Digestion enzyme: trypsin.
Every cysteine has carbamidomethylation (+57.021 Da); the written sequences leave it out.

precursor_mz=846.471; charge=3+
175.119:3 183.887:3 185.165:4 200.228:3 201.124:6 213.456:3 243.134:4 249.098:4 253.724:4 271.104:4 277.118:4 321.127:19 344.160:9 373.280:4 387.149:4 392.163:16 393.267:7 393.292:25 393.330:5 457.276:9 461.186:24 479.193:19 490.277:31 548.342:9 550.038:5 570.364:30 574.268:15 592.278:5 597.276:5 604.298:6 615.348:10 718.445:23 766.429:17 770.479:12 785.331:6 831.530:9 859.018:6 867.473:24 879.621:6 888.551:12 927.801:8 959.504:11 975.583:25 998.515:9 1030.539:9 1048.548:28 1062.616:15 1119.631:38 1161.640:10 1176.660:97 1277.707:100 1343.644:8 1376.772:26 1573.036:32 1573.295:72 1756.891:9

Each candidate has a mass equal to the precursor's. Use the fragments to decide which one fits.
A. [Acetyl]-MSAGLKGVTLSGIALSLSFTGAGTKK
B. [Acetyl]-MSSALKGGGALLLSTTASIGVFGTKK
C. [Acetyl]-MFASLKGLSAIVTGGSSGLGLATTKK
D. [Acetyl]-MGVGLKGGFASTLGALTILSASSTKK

Candidate C, [Acetyl]-MFASLKGLSAIVTGGSSGLGLATTKK. b and y ions matched: 0 for A, 0 for B, 16 for C and 0 for D.

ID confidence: 0.99
Identified fragments:
- 201.124: internal-SL
- 321.127: b2
- 392.163: b3
- 461.186: b4-H2O
- 479.193: b4
- 548.342: y5
- 574.268: b5-H2O
- 592.278: b5
- 718.445: y7
- 831.530: y8
- 888.551: y9
- 959.504: b9-H2O
- 975.583: y10
- 1030.539: b10-H2O
- 1048.548: b10
- 1062.616: y11
- 1119.631: y12
- 1161.640: b11
- 1176.660: y13
- 1277.707: y14
- 1376.772: y15